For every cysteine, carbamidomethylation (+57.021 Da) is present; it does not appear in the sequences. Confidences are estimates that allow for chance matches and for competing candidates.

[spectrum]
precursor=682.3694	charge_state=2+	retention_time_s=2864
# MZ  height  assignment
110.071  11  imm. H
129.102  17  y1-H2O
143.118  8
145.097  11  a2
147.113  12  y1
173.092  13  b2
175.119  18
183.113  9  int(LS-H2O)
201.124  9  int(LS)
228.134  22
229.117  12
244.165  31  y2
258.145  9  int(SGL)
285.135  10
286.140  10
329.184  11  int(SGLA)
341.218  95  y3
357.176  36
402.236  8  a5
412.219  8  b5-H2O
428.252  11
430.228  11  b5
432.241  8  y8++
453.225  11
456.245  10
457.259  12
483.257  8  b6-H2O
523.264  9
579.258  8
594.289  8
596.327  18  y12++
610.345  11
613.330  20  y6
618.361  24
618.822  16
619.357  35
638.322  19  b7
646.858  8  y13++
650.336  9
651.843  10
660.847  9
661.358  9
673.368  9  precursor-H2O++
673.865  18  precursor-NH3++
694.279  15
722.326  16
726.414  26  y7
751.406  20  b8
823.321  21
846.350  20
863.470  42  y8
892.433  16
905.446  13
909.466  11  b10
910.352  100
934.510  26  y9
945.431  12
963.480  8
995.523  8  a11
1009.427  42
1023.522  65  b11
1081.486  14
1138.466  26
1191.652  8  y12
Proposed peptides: {"ATSGLAHLSANPPK": "99%"}
Elemental formula: C59H98N18O19
Precursor mass error: -1.0 ppm
Backbone bonds with an ion: 10 of 13
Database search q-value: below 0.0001
Precursor neutral mass: 1362.724 Da
Looks chimeric with: AGVEVSEDEM(+15.99)QR/2 at m/z 683.30, with y1 (175.119), b3 (228.134), b4 (357.176), b5 (456.245), y4 (579.258), y5 (694.279), y6 (823.321), y7 (910.352), y8 (1009.427), y9 (1138.466)

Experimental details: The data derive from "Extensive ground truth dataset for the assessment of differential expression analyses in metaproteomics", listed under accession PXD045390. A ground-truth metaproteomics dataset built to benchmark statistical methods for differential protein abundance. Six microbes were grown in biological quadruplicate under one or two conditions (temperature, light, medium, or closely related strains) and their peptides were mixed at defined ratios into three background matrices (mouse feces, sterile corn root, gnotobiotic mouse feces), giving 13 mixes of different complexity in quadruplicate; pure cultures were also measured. Protein digestion was performed with trypsin. Which instrument and fragmentation? Orbitrap Exploris 480 and HCD.